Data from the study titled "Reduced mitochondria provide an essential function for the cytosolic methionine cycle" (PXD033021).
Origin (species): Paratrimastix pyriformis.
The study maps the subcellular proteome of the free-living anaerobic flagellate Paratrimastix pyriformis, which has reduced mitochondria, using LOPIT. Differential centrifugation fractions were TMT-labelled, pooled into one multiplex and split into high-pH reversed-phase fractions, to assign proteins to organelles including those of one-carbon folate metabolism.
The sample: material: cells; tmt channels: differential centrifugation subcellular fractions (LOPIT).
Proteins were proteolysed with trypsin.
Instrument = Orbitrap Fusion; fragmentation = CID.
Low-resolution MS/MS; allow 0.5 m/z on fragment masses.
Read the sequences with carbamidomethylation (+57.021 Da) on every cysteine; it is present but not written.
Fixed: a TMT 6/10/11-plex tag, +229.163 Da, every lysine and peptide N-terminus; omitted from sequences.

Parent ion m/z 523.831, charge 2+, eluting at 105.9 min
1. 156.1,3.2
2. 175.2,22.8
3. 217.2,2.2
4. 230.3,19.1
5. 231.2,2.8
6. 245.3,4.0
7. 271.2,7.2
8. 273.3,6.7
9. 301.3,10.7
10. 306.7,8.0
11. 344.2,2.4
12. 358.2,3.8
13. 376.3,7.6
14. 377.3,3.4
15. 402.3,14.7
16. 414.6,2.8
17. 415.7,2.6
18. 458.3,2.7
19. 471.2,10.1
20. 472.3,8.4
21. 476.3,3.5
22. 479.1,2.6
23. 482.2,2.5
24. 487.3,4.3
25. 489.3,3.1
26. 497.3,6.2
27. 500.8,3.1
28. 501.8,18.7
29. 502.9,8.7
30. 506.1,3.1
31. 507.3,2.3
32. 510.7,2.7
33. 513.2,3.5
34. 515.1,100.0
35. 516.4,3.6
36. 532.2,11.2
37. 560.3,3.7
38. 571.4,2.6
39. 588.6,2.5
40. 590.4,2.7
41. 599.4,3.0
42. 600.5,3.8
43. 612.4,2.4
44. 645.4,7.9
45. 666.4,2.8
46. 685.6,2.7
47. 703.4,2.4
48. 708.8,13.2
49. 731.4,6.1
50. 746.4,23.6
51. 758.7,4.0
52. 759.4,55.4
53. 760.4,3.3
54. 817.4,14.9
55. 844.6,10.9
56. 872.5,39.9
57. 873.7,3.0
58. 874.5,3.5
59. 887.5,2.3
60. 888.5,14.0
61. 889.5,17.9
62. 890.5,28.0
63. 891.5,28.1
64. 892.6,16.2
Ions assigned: 175.2 [y1]; 271.2 [y2-NH3]; 301.3 [b1]; 402.3 [b2]; 487.3 [a3]; 497.3 [b3-H2O]; 515.1 [precursor-H2O(2+)]; 532.2 [y4]; 612.4 [b4]; 645.4 [y5]; 731.4 [a5]; 746.4 [y6]; 759.4 [b5]; 760.4 [b5 13C]; 872.5 [b6]; 873.7 [b6 13C]
Best match: ATLPFLR 99%
Elemental formula: C47[13C]4H84N11[15N]O11
Calculated monoisotopic mass: 1045.6487 Da
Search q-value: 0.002
Protein: Methionine synthase (PAPYR_5128, A0ABQ8UIL1)
Position in protein: 1050-1056